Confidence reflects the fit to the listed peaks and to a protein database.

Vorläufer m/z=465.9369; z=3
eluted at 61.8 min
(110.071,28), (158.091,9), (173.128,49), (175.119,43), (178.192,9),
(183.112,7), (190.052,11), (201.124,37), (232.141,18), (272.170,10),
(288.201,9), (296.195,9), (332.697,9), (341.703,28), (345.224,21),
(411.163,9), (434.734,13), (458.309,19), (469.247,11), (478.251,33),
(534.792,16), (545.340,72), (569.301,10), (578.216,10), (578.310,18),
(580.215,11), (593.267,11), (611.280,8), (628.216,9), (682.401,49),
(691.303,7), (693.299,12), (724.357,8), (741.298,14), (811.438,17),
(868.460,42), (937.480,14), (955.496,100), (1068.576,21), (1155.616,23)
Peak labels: 175.119: y1 +R | 232.141: y2 +G | 345.224: y3 +I | 458.309: y4 +I | 545.340: y5 +S | 682.401: y6 +H | 341.703: y6^2 | 811.438: y7 +E | 868.460: y8 +G | 434.734: y8^2 | 955.496: y9 +S | 478.251: y9^2 | 1068.576: y10 +L | 534.792: y10^2 | 1155.616: y11 +S | 578.310: y11^2 | 158.091: y1-NH3 | 332.697: y6-H2O^2 | 937.480: y9-H2O | 469.247: y9-H2O^2 | 569.301: y11-H2O^2 | 173.128: int(IS-CO) | 183.112: int(IS-H2O) | 201.124: int(IS) | 411.163: int(SGEH) | 110.071: imm. H
Peptide: [+28.0313]-VISLSGEHSIIGR
Confidence: 0.90
Modifications: dimethylation on the N-terminus; Elemental formula: C61H106N18O19; Calculated monoisotopic mass: 1394.7882 Da; Intensity explained: 84%; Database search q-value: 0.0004; Protein match: Superoxide dismutase [Cu-Zn] (Sod1, P08228); Location: 104-116; Taxon: Mus musculus; Observed mass: 1394.789 Da

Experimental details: Material from Mus musculus was analysed. The study asks which neuronal proteins are proteolytically processed during glutamate-induced excitotoxicity, using N-terminomics (TAILS) on cultured mouse cortical neurons. Untreated neurons and neurons treated with 100 µM glutamate, with or without 20 µM calpeptin, for 30 or 240 min were differentially dimethyl-labelled and combined 1:1, in three biological replicates. These runs appear to be fractions of a calpeptin plus glutamate, 240 min, replicate 3 mix. Sample details: strain: C57BL/6; material: primary cortical neurons (embryonic, 7 days in vitro); medium: neurobasal medium with B27; extract: N-terminal peptide enrichment (TAILS); fraction: fraction 1. The protease used was trypsin. Peptides were fragmented with HCD and the spectra were recorded on LTQ Orbitrap.